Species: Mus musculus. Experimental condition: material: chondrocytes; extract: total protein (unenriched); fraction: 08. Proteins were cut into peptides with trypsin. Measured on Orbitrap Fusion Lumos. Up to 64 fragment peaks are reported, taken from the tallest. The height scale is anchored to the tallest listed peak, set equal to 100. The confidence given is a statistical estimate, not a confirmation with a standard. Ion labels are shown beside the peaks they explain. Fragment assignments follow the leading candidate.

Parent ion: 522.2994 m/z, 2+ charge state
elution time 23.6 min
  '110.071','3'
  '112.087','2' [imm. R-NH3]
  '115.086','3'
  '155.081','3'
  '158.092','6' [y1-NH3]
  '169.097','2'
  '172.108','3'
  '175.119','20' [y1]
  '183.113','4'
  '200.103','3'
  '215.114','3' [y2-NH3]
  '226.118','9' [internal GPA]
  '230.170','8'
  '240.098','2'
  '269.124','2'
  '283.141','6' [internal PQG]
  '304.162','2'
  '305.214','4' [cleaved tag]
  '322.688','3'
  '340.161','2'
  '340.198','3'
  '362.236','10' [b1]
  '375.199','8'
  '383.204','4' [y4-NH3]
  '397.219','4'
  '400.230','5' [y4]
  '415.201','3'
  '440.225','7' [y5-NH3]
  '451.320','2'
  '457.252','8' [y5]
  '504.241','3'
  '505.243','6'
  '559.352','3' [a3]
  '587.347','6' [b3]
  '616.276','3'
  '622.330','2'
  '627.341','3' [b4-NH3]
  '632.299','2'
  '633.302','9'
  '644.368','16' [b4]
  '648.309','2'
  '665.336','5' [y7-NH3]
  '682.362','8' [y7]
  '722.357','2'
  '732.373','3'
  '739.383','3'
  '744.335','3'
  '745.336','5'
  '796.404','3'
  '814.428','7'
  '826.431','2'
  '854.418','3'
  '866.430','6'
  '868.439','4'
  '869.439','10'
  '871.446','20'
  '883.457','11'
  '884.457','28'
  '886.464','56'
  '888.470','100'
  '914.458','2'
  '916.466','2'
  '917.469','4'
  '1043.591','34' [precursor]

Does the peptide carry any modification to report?
Yes - a TMTpro tag on the N-terminus.

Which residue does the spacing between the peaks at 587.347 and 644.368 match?
The spacing comes out at 57.021. That corresponds to glycine (G), residue mass 57.021.

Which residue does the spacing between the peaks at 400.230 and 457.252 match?
The distance between the peaks is 57.022, which fits the residue mass of glycine (G), 57.021.

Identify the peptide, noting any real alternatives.
[+304.2071]-GPQGPAGR, fairly high

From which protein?
Collagen alpha-1(V) chain (Col5a1, O88207), residues 1126 to 1133 (not unique: other genes encoding it, 2).